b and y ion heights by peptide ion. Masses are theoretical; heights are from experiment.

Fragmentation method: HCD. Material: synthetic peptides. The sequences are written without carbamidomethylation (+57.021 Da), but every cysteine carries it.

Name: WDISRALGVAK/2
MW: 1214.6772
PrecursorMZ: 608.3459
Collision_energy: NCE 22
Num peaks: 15
147.11 22 y1
218.15 34 y2
302.11 11 b2
317.22 4 y3
374.24 12 y4
457.79 100 y9^2
499.77 4 b9^2
535.29 8 b10^2
729.37 4 b6
801.49 9 y8
842.45 14 b7
899.47 6 b8
914.58 7 y9
998.54 42 b9
1069.58 41 b10

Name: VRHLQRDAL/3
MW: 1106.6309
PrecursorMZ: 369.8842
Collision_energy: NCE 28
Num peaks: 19
132.10 18 y1
197.12 17 b3^2
203.14 3 y2
253.66 2 b4^2
256.18 19 b2
301.67 2 y5^2
317.69 3 b5^2
358.21 9 y6^2
393.24 56 b3
395.74 4 b6^2
426.74 7 y7^2
453.26 100 b7^2
474.27 18 y4
488.78 35 b8^2
504.79 24 y8^2
506.32 6 b4
602.33 51 y5
634.38 1 b5
715.41 18 y6

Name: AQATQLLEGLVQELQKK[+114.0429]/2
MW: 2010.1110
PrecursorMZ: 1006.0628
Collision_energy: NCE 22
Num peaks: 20
261.16 40 y1
389.25 56 y2
517.31 29 y3
613.33 35 b6
630.39 24 y4
726.41 37 b7
759.44 35 y5
855.46 53 b8
871.00 26 y14^2
887.49 73 y6
906.51 38 y15^2
912.48 23 b9
986.56 54 y7
1025.56 47 b10
1124.63 40 b11
1156.67 100 y9
1285.71 93 y10
1398.80 62 y11
1511.88 28 y12
1622.87 24 b15

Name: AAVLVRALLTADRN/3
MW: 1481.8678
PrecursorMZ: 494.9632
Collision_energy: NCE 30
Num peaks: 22
133.06 1 y1
143.08 20 b2
242.15 17 b3
288.64 4 y5^2
289.16 8 y2
305.71 2 b6^2
341.22 3 b7^2
355.23 3 b4
404.19 9 y3
475.23 17 y4
515.29 6 y9^2
564.83 56 y10^2
576.27 36 y5
621.37 100 y11^2
670.90 96 y12^2
681.44 9 b7
689.36 13 y6
706.42 19 y13^2
794.52 11 b8
802.44 2 y7
873.48 3 y8
907.61 5 b9